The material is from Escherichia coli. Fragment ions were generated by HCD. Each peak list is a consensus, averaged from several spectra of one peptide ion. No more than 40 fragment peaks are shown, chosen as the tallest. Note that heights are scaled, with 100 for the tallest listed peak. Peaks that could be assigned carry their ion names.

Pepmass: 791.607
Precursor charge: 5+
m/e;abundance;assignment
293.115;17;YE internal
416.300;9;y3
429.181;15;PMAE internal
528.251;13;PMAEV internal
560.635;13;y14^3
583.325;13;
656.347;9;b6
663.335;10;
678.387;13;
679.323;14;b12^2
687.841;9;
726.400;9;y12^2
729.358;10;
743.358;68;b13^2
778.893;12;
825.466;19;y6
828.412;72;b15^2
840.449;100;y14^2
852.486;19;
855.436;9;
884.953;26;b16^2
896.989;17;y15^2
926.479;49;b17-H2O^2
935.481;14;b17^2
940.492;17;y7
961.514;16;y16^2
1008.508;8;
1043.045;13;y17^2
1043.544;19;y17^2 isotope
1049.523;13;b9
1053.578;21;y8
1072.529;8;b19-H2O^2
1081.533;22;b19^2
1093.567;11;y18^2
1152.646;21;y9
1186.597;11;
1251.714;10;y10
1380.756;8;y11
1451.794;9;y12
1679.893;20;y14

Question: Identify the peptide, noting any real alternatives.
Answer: RGVQTNMVYHGNQVALTYEIPMAEVVLDFFDRLK - confident